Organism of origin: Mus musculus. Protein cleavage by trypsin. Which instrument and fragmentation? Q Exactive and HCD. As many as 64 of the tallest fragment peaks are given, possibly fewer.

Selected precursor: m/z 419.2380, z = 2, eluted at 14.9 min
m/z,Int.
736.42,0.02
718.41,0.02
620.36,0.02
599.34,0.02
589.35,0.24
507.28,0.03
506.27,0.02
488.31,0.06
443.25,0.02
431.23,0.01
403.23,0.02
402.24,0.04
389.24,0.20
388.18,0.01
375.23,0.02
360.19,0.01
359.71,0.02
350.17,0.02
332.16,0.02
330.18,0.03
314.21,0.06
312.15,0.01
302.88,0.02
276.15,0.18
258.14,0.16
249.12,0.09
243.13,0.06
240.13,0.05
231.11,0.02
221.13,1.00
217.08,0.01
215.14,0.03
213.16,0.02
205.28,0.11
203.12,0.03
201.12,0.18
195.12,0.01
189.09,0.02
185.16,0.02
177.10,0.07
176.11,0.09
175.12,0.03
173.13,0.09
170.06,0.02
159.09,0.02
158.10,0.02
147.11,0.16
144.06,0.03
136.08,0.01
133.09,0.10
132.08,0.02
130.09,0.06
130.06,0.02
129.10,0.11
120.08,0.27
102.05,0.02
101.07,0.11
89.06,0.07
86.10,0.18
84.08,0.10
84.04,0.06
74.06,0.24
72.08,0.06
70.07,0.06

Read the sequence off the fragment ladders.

Precursor record: m/z 419.2380 | charge 2+ | neutral mass 836.461 Da.

y ions, from the C-terminus, starting at water plus a proton (19.018):
y1 147.11: +128.09 = K
y2 276.15: +129.04 = E
y3 389.24: +113.09 = L/I
y4 488.31: +99.07 = V
y5 589.35: +101.04 = T
y6 736.42: +147.07 = F
Delta (MH+ - last y): 101.05 = T

Series: b; read from: N-terminus; start: a proton (1.007):
b2 249.12: +248.11 = a gap consistent with F + T
b3 350.17: +101.05 = T

The sequence assigned to this spectrum is TFTVIEK, and its computed mass is 836.464 Da. The steps do not tell L from I, so the letters chosen there are not shown by the ladders.

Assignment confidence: 99%
Matched peaks:
mz,ion
72.08,immonium V
74.06,a1
84.04,immonium E-H2O
84.08,immonium K-NH3
86.10,immonium L/I
102.05,immonium E
120.08,immonium F
129.10,y1-H2O
130.09,y1-NH3
147.11,y1
173.13,internal-TV-CO
185.16,internal-VI-CO
201.12,internal-TV
213.16,internal-VI
215.14,internal-IE-CO
221.13,a2
231.11,b2-H2O
243.13,internal-IE
249.12,b2
258.14,y2-H2O
276.15,y2
314.21,internal-TVI
332.16,b3-H2O
350.17,b3
359.71,y6-H2O 2+
389.24,y3
431.23,b4-H2O
443.25,internal-TVIE
488.31,y4
589.35,y5
718.41,y6-H2O
736.42,y6